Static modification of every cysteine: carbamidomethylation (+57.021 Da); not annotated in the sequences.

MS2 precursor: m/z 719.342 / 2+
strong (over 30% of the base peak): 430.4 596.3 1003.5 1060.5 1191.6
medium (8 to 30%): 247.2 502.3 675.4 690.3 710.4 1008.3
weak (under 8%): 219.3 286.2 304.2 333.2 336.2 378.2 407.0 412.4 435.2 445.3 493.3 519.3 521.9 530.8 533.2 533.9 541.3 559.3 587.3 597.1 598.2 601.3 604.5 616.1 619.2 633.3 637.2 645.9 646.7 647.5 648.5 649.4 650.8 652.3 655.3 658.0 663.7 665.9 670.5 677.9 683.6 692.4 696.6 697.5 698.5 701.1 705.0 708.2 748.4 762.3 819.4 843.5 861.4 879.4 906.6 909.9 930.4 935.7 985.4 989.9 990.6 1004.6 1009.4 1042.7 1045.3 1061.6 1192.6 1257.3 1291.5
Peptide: FVMGPSEMEPSVK
Assignment confidence: 0.99
Also possible: none
Chemical formula: C63H100N14O20S2
Observed mass: 1436.669 Da
Stretches of unproven order: F1-V2, S11-V12
Ion assignments: 219.3 -> a2 | 247.2 -> b2 | 333.2 -> y3 | 378.2 -> b3 | 430.4 -> y4 | 435.2 -> b4 | 502.3 -> y9 2+ | 530.8 -> y10 2+ | 559.3 -> y5 | 587.3 -> y11-H2O 2+ | 596.3 -> y11 2+ | 619.2 -> b6 | 690.3 -> y6 | 710.4 -> precursor-H2O 2+ | 748.4 -> b7 | 819.4 -> y7 | 861.4 -> b8-H2O | 879.4 -> b8 | 906.6 -> y8 | 990.6 -> b9-H2O | 1003.5 -> y9 | 1004.6 -> y9 iso1 | 1008.3 -> b9 | 1009.4 -> b9 iso1 | 1060.5 -> y10 | 1061.6 -> y10 iso1 | 1191.6 -> y11 | 1291.5 -> b12

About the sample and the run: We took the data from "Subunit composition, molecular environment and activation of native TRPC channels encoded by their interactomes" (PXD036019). Organisms in this study: Mus musculus and Rattus norvegicus. Protein cleavage by trypsin. Low-resolution MS/MS; allow 0.5 m/z on fragment masses.